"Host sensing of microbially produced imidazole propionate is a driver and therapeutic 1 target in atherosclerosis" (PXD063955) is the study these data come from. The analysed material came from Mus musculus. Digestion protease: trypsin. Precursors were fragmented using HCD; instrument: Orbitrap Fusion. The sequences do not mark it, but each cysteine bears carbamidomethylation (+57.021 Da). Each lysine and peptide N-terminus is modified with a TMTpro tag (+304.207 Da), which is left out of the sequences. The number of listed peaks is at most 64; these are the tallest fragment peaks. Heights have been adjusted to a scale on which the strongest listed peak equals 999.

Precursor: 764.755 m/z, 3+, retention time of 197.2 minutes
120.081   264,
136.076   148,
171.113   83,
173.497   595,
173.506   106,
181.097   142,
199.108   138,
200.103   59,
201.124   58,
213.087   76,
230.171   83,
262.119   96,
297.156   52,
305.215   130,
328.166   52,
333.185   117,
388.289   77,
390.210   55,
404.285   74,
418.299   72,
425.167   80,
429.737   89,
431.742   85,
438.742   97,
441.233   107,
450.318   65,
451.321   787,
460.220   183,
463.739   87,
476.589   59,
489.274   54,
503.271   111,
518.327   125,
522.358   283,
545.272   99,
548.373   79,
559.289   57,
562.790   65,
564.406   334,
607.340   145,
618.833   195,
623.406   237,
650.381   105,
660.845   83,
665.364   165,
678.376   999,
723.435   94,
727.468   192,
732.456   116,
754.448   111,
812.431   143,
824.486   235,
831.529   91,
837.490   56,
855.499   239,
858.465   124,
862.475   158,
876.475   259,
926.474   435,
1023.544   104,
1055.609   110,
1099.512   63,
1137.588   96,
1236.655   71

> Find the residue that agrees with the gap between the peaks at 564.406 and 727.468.
The peaks are 163.062 apart, matching tyrosine (Y) with residue mass 163.063.

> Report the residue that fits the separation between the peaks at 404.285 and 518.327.
The step is 114.042; asparagine (N) has residue mass 114.043 and matches it.

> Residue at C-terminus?
Lysine [K].

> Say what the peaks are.
* 451.32 = y1 +K
* 564.41 = y2 +I
* 727.47 = y3 +Y
* 1055.61 = y6 +EAQ
* 404.29 = b1 +V
* 518.33 = b2 +N
* 665.36 = b3 +M[Oxidation]
* 812.43 = b4 +F
* 926.47 = b5 +N
* 862.48 = b5-CH4SO
* 441.23 = int PTLE
* 460.22 = int FNPT
* 120.08 = imm F
* 136.08 = imm Y
* 305.22 = intact tag

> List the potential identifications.
* VNM[Oxidation]FNPTLEAQYIK	very strong, 99%
Probable co-eluting peptide: STGGAPTFNVTVTMTAK, 3+, precursor 764.42. Ions: y2 522.36, b4 607.34, y3 623.41, b5 678.38, y4 754.45, y5 855.50, b7 876.48, b8 1023.54, b9 1137.59, b10 1236.66